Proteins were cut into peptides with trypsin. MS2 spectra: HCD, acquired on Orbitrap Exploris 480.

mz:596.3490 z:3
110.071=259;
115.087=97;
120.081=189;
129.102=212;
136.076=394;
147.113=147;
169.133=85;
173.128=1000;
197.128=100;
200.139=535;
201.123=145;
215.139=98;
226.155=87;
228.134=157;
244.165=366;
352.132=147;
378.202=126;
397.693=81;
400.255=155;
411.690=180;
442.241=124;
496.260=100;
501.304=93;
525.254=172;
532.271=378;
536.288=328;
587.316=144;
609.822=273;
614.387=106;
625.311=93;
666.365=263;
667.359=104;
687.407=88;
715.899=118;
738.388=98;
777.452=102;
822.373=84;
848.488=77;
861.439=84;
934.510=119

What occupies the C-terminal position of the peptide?
Lysine, i.e. K.

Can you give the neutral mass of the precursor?
1786.025 Da, obtained as 3 × (m/z − 1.00728).

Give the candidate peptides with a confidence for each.
RDVAPQAPVHFLVIPK 0.99

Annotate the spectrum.
147.113 y1 | 244.165 y2 | 442.241 b4 | 738.388 b7 | 934.510 b9 | 536.288 b10++ | 609.822 b11++ | 666.365 b12++ | 715.899 b13++ | 129.102 y1-H2O | 226.155 y2-H2O | 110.071 imm. H | 120.081 imm. F

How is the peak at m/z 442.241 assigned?
That's b4 at m/z 442.241, in other words the first 4 residues (RDVA), charge 1+.

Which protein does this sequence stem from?
Adenosine 5'-monophosphoramidase HINT2 (HINT2, Q8SQ21), residues 79 to 94.